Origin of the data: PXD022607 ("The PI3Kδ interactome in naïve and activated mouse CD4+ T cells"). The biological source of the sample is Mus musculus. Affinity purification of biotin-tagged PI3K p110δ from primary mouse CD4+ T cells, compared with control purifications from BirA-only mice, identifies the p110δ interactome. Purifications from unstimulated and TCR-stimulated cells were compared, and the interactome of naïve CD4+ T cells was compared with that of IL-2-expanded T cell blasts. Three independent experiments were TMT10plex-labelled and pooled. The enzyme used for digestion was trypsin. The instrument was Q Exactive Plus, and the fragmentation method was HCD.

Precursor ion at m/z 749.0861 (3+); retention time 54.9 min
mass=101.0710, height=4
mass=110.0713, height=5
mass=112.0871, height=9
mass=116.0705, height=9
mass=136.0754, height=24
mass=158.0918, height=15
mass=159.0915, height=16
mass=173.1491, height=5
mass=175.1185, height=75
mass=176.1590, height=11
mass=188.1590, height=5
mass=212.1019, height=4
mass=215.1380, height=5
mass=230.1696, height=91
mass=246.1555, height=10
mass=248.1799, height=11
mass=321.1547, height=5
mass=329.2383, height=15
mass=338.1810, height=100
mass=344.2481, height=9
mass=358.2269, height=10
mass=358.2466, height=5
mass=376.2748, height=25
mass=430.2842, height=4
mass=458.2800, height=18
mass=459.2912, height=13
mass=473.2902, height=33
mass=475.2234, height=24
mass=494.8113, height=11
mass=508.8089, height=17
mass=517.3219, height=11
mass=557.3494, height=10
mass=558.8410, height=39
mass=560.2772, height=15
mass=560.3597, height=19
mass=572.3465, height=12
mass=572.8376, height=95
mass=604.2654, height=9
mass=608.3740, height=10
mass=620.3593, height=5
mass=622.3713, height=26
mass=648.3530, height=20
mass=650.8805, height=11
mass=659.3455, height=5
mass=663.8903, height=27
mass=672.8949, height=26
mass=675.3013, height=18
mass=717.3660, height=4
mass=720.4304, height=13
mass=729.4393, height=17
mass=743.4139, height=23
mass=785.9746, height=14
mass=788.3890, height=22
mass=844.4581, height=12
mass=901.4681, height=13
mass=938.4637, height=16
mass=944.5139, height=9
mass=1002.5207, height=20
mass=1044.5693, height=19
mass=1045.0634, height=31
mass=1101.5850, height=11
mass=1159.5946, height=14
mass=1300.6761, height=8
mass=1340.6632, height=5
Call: (tmt)-QK(tmt)TEAQVTLLAEQGDR
Est. probability: 99%
Mods: a TMT 6/10/11-plex tag on the N-terminus and a TMT 6/10/11-plex tag on K2
Formula: C90[13C]8H167N25[15N]2O32
Calculated monoisotopic mass: 2244.2480 Da
Intensity explained: 53%
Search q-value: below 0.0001
Observed mass: 2244.236 Da
Stretches of unproven order: T3-E4, Q13-D15
Fragment assignments: Imm-Q 101.0710, Imm-R-NH3 112.0871, y1-NH3 158.0918, y1 175.1185, internal TL 215.1380, tag ion 230.1696, b1 358.2269, b2++ 358.2466, b4++ 473.2902, y4 475.2234, b5++ 508.8089, b6++ 572.8376, y5 604.2654, b7++ 622.3713, b8-H2O++ 663.8903, b8++ 672.8949, y6 675.3013, b9-H2O++ 720.4304, b9++ 729.4393, precursor-NH3+++ 743.4139, b10++ 785.9746, y7 788.3890, y8 901.4681, y15++ 944.5139, y9 1002.5207, y10 1101.5850, y12 1300.6761